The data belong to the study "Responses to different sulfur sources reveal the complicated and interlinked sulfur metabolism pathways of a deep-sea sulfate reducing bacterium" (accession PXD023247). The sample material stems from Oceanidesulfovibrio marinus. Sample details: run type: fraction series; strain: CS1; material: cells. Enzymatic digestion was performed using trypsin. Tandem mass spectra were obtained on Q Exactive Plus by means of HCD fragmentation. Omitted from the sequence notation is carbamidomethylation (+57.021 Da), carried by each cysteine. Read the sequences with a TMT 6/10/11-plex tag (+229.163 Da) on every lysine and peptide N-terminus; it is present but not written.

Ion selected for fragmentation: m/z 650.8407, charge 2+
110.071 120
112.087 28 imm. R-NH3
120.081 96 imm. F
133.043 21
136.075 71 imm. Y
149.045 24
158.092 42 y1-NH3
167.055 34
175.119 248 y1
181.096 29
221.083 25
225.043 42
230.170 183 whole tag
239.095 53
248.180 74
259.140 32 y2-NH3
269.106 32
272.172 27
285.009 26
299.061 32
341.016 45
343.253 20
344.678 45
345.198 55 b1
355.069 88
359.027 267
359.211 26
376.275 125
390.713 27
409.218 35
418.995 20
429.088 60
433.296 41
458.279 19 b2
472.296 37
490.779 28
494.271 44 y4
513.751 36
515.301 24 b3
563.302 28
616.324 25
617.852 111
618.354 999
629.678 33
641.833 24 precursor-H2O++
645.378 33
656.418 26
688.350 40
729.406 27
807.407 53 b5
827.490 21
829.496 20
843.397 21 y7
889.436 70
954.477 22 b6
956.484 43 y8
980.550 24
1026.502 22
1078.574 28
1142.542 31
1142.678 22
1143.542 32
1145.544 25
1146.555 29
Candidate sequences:
* DLGYEFATR (confidence 0.99)
Modifications: only the fixed ones | Calculated mass: 1299.6662 Da | Mass error: +0.5 ppm | Explained intensity: 25% | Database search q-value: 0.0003 | From protein: DNA-directed RNA polymerase subunit beta' (rpoC, A0A6P1ZI03) | Taxon: Oceanidesulfovibrio marinus | Observed mass: 1299.667 Da | Residues whose order the peaks leave open: Y4-E5, A7-T8